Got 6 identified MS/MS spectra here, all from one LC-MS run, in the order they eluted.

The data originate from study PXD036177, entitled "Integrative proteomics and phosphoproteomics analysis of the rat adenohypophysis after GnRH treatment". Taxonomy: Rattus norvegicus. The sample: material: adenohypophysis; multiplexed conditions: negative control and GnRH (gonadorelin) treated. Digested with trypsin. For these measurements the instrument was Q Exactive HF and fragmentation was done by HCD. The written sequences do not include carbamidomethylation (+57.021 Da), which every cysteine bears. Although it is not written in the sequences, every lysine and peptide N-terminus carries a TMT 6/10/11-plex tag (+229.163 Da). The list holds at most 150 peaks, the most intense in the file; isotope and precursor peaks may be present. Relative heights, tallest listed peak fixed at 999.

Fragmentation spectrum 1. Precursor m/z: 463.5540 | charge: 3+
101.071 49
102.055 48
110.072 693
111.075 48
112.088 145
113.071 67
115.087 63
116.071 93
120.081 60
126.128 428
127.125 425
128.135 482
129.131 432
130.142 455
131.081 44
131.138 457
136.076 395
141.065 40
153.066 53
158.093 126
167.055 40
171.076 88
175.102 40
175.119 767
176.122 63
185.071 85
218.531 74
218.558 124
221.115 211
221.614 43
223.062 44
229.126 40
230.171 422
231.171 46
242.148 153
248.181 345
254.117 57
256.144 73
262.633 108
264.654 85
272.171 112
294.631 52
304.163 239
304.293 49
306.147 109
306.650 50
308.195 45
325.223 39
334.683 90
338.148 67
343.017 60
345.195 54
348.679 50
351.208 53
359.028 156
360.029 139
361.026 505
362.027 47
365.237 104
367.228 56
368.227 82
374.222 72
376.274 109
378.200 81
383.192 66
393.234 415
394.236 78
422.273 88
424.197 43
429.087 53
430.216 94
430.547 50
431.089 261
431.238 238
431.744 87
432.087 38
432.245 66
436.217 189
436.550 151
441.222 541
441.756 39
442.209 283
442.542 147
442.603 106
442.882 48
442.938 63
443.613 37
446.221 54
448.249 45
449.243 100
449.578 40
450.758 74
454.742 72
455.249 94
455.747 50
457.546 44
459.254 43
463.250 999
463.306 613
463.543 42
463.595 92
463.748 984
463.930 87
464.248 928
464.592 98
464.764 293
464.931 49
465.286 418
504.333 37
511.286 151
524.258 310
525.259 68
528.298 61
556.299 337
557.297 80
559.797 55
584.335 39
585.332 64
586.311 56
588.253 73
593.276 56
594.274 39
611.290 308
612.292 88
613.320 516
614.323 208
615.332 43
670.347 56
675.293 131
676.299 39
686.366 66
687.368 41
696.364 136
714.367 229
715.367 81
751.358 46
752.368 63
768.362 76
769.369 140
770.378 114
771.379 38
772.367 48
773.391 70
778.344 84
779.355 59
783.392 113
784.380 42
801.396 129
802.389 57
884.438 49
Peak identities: y1 at 175.119, y2 at 304.163, y3 at 441.222, y3 2+ at 221.115, y4 at 588.253, y4 2+ at 294.631, y5 at 675.293, y5 2+ at 338.148, b1 at 393.234, b2 at 556.299, b3 at 613.320, b4 at 714.367, b5 at 801.396, y1-NH3 at 158.093, y3-NH3 at 424.197, y4-CH4SO at 524.258, y4-CH4SO 2+ at 262.633, y5-CH4SO at 611.290, y5-CH4SO 2+ at 306.147, b4-H2O at 696.364, b5-H2O at 783.392, b6-CH4SO at 884.438, a1 at 365.237, a2 at 528.298, a3 at 585.332, precursor-H2O 3+ at 457.546, immonium E at 102.055, immonium H at 110.072, immonium R-NH3 at 112.088, immonium Y at 136.076, intact tag at 230.171, tag reporter at 126.128, tag reporter at 127.125, tag reporter at 128.135, tag reporter at 129.131, tag reporter at 130.142, tag reporter at 131.138, immonium H isotope at 111.075, y1 isotope at 176.122, y3 2+ isotope at 221.614, intact tag isotope at 231.171, y5-CH4SO 2+ isotope at 306.650, b1 isotope at 394.236, y4-CH4SO isotope at 525.259, b2 isotope at 557.297, y5-CH4SO isotope at 612.292, b3 isotope at 614.323, b3 2nd isotope at 615.332, y5 isotope at 676.299, b4 isotope at 715.367
Proposed peptide: YYGTSM[Oxidation]HER
Confidence: very strong
Molecular formula: C57[13C]4H90N15[15N]O19S | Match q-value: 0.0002 | Order not shown by the fragments: none

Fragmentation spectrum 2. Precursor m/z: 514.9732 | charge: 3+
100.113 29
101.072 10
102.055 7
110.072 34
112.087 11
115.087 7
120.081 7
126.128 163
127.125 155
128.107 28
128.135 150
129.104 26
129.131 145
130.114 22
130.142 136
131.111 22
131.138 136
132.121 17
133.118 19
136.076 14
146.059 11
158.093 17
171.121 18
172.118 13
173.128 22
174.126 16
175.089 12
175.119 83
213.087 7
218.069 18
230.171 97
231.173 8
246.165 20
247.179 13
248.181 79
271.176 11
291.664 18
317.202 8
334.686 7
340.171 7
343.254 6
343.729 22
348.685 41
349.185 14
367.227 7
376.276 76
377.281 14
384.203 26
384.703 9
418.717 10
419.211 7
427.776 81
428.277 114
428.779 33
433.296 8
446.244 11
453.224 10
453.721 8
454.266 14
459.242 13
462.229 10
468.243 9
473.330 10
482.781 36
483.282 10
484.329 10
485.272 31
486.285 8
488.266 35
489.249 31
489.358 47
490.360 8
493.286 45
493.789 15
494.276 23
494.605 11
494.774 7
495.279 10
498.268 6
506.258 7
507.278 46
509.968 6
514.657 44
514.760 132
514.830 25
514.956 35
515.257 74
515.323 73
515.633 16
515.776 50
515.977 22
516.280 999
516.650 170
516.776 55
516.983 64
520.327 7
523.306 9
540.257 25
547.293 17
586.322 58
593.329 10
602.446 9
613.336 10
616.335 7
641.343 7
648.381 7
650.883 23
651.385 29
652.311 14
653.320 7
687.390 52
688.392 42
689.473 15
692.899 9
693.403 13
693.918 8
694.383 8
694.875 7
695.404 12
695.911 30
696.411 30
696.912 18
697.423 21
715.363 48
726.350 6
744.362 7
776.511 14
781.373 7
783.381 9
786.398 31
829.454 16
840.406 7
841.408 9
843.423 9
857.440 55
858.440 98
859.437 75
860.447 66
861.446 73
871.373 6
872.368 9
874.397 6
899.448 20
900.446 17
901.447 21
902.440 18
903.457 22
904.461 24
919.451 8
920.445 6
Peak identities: y1 at 376.276, y2 at 489.358, y3 at 602.446, y4 at 689.473, y5 at 776.511, b1 at 317.202, b2 at 454.266, b3 2+ at 291.664, b4 2+ at 348.685, b5 2+ at 384.203, b4-NH3 2+ at 340.171, b6-H2O 2+ at 418.717, b6-NH3 2+ at 419.211, b7-H2O 2+ at 462.229, immonium Q at 101.072, immonium H at 110.072, intact tag at 230.171, tag reporter at 126.128, tag reporter at 127.125, tag reporter at 128.135, tag reporter at 129.131, tag reporter at 130.142, tag reporter at 131.138, intact tag isotope at 231.173, b4 2+ isotope at 349.185, y1 isotope at 377.281, b5 2+ isotope at 384.703, y2 isotope at 490.360
Proposed peptide: SHQNASSIIK
Confidence: strong
Molecular formula: C61[13C]8H117N17[15N]2O20 | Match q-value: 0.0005 | Order not shown by the fragments: none

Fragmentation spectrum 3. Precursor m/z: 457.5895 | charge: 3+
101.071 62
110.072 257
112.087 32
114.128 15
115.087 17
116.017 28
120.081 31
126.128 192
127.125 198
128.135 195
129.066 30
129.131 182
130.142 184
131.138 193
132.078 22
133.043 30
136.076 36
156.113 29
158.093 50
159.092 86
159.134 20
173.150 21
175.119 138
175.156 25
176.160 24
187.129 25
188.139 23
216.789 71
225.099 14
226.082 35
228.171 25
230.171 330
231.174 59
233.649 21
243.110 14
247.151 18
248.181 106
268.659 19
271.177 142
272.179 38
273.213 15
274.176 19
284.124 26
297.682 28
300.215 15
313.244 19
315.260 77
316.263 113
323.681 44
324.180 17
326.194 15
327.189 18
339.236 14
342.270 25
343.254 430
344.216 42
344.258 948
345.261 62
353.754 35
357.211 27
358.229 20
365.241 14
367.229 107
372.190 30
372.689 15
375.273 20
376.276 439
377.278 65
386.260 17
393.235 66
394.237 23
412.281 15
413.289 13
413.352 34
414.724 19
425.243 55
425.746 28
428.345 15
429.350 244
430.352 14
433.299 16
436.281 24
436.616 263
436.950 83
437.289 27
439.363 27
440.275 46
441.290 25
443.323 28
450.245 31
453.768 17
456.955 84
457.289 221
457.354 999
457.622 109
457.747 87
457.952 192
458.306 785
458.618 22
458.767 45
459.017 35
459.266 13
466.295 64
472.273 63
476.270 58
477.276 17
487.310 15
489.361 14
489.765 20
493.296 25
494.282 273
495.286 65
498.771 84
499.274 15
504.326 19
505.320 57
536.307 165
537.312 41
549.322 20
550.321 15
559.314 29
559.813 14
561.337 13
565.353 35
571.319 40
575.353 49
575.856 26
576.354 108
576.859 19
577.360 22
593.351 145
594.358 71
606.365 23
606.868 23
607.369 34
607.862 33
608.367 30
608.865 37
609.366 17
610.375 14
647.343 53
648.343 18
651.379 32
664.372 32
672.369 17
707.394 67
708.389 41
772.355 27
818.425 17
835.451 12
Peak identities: y1 at 376.276, y2 at 536.307, y2 2+ at 268.659, y3 at 664.372, y6 2+ at 489.765, b1 at 393.235, b2 at 494.282, b3 at 593.351, b4 at 707.394, b5 at 835.451, y3-NH3 at 647.343, b2-H2O at 476.270, b5-NH3 at 818.425, a1 at 365.241, a3 at 565.353, immonium Q at 101.071, immonium C(cam) at 133.043, immonium Y at 136.076, intact tag at 230.171, tag reporter at 126.128, tag reporter at 127.125, tag reporter at 128.135, tag reporter at 129.131, tag reporter at 130.142, tag reporter at 131.138, intact tag isotope at 231.174, y1 isotope at 377.278, b1 isotope at 394.237, b2-H2O isotope at 477.276, b2 isotope at 495.286, y2 isotope at 537.312, b3 isotope at 594.358, y3-NH3 isotope at 648.343
Proposed peptide: YTVNQCK
Confidence: very strong
Molecular formula: C54[13C]8H101N13[15N]2O17S | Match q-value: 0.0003 | Order not shown by the fragments: none

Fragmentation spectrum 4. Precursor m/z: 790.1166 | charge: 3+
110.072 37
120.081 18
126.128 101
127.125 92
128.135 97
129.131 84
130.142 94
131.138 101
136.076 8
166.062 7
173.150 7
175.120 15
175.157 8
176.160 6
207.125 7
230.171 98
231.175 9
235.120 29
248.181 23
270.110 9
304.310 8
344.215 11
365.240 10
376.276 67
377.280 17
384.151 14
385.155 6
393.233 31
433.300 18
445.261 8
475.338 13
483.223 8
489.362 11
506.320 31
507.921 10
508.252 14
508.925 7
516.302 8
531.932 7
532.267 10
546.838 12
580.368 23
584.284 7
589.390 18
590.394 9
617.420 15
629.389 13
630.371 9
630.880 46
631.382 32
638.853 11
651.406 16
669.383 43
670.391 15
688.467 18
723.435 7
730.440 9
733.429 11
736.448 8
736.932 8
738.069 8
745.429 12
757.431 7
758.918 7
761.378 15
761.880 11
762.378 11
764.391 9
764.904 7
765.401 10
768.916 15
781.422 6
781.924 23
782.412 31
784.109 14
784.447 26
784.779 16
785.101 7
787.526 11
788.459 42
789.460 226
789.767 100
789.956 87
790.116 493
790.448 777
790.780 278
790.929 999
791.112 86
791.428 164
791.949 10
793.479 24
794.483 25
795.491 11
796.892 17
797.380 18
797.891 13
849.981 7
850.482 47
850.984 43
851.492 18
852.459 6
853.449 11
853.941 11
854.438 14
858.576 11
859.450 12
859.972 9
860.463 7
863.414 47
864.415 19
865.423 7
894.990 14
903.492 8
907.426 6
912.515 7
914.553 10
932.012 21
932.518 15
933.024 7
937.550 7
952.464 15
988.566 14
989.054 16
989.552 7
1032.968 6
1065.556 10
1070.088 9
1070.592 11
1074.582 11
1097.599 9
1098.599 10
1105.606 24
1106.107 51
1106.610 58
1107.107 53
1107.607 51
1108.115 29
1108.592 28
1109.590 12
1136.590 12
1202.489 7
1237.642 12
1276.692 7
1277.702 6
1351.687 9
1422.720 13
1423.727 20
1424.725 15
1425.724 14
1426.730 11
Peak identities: y1 at 376.276, y2 at 433.300, y3 at 580.368, y4 at 651.406, y5 at 788.459, y6 at 903.492, y7 2+ at 630.880, y11 2+ at 850.482, y12 2+ at 932.012, y13 2+ at 988.566, b1 at 393.233, b2 at 506.320, b3 at 669.383, b7 at 1108.592, b8 2+ at 733.429, b11 2+ at 894.990, a1 at 365.240, precursor-H2O 3+ at 784.109, precursor-NH3 3+ at 784.447, precursor 3+ at 790.116, immonium H at 110.072, immonium F at 120.081, immonium Y at 136.076, intact tag at 230.171, tag reporter at 126.128, tag reporter at 127.125, tag reporter at 128.135, tag reporter at 129.131, tag reporter at 130.142, tag reporter at 131.138, intact tag isotope at 231.175, y1 isotope at 377.280, y7 2+ isotope at 631.382, b3 isotope at 670.391, precursor-NH3 3+ isotope at 784.779, precursor 3+ isotope at 790.448, precursor 3+ 2nd isotope at 790.780, precursor 3+ 3rd isotope at 791.112, y11 2+ isotope at 850.984, y11 2+ 2nd isotope at 851.492, y12 2+ isotope at 932.518, y12 2+ 2nd isotope at 933.024, b7 isotope at 1109.590
Proposed peptide: YLYPNIDKDHAFGK
Confidence: very strong
Molecular formula: C103[13C]12H173N22[15N]3O28 | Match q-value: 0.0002 | Order not shown by the fragments: P4-D7
Probably co-isolated: NTALTLACFQGR (2+), giving y1 at 175.120, b2 at 445.261, b3 at 516.302, b7 at 914.553, y8 at 952.464, y9 at 1065.556, b8 at 1074.582, y10 at 1136.590, y11 at 1237.642

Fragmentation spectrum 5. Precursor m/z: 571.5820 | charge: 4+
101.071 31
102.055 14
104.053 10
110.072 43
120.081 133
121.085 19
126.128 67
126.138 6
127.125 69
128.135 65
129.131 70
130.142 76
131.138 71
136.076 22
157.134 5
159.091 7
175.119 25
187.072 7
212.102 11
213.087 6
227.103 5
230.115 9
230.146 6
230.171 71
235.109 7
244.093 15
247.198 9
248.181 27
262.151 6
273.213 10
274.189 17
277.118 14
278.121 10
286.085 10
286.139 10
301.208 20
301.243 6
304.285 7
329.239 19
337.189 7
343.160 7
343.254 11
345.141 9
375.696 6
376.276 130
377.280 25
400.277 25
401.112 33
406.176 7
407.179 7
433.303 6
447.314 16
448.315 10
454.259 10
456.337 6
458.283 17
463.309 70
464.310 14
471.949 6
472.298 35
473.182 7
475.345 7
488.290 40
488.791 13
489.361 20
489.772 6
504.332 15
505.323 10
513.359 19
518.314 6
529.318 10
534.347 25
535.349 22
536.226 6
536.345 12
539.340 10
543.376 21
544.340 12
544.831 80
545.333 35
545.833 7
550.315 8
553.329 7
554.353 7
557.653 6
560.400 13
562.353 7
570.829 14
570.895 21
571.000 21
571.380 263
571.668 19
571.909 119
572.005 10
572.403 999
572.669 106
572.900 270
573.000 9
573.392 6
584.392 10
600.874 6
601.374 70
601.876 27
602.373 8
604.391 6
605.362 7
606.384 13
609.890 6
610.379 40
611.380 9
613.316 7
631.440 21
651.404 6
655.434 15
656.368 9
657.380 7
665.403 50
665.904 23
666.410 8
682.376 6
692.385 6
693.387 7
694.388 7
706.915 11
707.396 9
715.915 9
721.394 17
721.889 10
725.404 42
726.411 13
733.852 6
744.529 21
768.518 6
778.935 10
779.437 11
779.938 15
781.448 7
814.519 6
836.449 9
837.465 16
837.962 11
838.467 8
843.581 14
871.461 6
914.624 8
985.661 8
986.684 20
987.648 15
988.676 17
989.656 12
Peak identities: y1 at 376.276, y2 at 463.309, y3 at 610.379, y4 at 725.404, b4 2+ at 488.290, b5 2+ at 544.831, b6 2+ at 601.374, b7 2+ at 665.403, b10 2+ at 837.465, y4-H2O at 707.396, b8-H2O 2+ at 706.915, internal TQD at 345.141, immonium Q at 101.071, immonium E at 102.055, immonium M at 104.053, immonium F at 120.081, intact tag at 230.171, tag reporter at 126.128, tag reporter at 127.125, tag reporter at 128.135, tag reporter at 129.131, tag reporter at 130.142, tag reporter at 131.138, immonium F isotope at 121.085, y1 isotope at 377.280, y2 isotope at 464.310, b4 2+ isotope at 488.791, b5 2+ isotope at 545.333, b5 2+ 2nd isotope at 545.833, b6 2+ isotope at 601.876, b6 2+ 2nd isotope at 602.373, y3 isotope at 611.380, b7 2+ isotope at 665.904, b7 2+ 2nd isotope at 666.410, y4 isotope at 726.411, b10 2+ isotope at 837.962, b10 2+ 2nd isotope at 838.467
Proposed peptide: KMQELLQTQDFSK
Confidence: very strong
Molecular formula: C93[13C]12H174N21[15N]3O29S | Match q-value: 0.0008 | Order not shown by the fragments: K1-E4, T8-Q9

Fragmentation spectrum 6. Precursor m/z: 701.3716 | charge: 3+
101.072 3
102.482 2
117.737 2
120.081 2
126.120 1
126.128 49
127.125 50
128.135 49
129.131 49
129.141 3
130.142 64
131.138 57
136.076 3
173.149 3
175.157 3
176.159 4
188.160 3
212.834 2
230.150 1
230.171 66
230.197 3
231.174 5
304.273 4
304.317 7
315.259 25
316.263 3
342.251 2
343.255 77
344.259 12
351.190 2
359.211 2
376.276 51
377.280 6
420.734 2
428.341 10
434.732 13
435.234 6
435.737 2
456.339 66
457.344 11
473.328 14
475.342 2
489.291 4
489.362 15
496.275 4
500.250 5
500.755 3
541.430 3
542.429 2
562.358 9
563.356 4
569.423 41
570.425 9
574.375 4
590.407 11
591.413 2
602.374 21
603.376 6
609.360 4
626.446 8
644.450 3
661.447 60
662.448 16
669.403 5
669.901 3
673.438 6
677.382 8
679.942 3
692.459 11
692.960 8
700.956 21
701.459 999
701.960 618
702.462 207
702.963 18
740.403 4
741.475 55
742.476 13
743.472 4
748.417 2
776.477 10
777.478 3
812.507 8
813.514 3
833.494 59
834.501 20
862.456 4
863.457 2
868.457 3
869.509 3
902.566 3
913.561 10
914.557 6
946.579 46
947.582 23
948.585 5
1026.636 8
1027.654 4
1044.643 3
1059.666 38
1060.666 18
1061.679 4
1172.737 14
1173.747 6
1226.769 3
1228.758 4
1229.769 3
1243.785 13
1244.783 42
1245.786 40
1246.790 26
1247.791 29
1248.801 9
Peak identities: y1 at 376.276, y2 at 562.358, y3 at 677.382, y4 at 748.417, y5 at 862.456, b1 at 359.211, b2 at 496.275, b3 at 609.360, b4 at 740.403, b5 at 868.457, b5 2+ at 434.732, b6 2+ at 500.250, immonium Q at 101.072, intact tag at 230.171, tag reporter at 126.120, tag reporter at 126.128, tag reporter at 127.125, tag reporter at 128.135, tag reporter at 129.131, tag reporter at 129.141, tag reporter at 130.142, tag reporter at 131.138, intact tag isotope at 231.174, y1 isotope at 377.280, b5 2+ isotope at 435.234, b5 2+ 2nd isotope at 435.737, b6 2+ isotope at 500.755, y2 isotope at 563.356, y5 isotope at 863.457
Proposed peptide: EHIMQMLQNADWK
Confidence: strong
Molecular formula: C87[13C]8H150N22[15N]2O25S2 | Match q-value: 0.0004 | Order not shown by the fragments: L7-Q8